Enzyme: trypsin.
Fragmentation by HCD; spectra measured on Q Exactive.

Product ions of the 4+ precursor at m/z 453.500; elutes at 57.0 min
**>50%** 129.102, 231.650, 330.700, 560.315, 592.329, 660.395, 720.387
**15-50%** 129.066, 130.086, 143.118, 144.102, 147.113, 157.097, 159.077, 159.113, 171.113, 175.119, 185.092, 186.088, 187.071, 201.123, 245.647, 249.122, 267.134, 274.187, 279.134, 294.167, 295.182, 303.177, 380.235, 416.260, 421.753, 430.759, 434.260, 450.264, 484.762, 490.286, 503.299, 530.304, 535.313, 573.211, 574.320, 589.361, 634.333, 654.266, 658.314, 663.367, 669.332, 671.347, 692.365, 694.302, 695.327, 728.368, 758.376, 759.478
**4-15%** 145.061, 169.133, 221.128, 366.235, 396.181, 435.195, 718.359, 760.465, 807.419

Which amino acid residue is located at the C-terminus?
Lysine [K].

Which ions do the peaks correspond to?
y1 = 147.113; y4 = 434.260; y5 = 535.313; y6 = 592.329; y7 = 663.367; y8 = 720.387; y9 = 807.419; b2 = 294.167; b4 = 490.286; b4 2+ = 245.647; b5 = 589.361; b5 2+ = 295.182; b6 = 660.395; b6 2+ = 330.700; b7 2+ = 380.235; b8 2+ = 430.759; y1-H2O = 129.102; y1-NH3 = 130.086; y6-H2O = 574.320; b8-H2O 2+ = 421.753; b9-H2O 2+ = 450.264; int GA = 129.066; int VA-CO = 143.118; int GS = 145.061; int TG = 159.077; int VA = 171.113; int GAG = 186.088; int VT = 201.123

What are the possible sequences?
RHPVVAVTGSSGAGTSTVK
Match confidence: 99%